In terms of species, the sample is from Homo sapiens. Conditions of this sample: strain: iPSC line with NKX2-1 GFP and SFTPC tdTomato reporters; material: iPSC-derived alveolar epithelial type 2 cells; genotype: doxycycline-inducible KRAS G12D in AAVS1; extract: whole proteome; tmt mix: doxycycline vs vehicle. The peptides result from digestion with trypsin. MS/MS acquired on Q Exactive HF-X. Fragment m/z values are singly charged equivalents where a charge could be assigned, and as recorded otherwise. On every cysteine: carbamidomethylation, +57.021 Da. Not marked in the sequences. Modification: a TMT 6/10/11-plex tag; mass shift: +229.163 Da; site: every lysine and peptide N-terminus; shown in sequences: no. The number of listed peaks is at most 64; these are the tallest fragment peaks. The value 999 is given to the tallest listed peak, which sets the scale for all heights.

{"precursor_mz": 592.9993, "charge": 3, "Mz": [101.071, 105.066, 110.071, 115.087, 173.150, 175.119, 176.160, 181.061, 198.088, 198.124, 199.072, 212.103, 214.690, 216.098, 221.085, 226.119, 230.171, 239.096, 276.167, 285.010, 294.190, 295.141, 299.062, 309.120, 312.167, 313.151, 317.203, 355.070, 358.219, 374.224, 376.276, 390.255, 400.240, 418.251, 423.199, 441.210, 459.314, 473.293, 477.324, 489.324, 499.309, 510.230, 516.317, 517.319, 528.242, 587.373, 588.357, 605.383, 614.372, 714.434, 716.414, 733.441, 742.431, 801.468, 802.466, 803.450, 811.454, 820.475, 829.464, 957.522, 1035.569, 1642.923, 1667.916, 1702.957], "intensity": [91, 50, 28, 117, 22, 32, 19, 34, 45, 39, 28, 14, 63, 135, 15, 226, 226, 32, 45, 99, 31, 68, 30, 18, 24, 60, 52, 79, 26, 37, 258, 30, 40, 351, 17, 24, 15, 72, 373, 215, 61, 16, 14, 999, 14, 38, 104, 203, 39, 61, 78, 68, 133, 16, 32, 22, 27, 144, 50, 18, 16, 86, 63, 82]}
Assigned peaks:
376.276  y(1) +K
477.324  y(2) +T
605.383  y(3) +Q
733.441  y(4) +Q
820.475  y(5) +S
1035.569  y(7) +SQ
317.203  b(1) +S
418.251  b(2) +T
517.319  b(3) +V
614.372  b(4) +P
742.431  b(5) +Q
829.464  b(6) +S
957.522  b(7) +Q
459.314  y(2)-18
587.373  y(3)-18
588.357  y(3)-17
294.190  y(3)-18^2
716.414  y(4)-17
358.219  y(4)-18^2
802.466  y(5)-18
803.450  y(5)-17
400.240  b(2)-18
499.309  b(3)-18
811.454  b(6)-18
390.255  a(2)
489.324  a(3)
714.434  a(5)
801.468  a(6)
198.088  int QS-18
198.124  int PQ-28
216.098  int QS
226.119  int PQ
295.141  int PQS-18
313.151  int PQS
441.210  int PQSQ
528.242  int PQSQS
101.071  Q immonium
230.171  whole tag
ID: STVPQSQSQQTK - 99%
Calculated monoisotopic mass: 1775.9783 Da; Precursor mass error: -1.3 ppm; Intensity explained: 80%; Bond coverage: 11 of 11; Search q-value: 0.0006; From protein: Pogo transposable element with ZNF domain (POGZ, Q7Z3K3); Protein positions: 239-250; Organism: Homo sapiens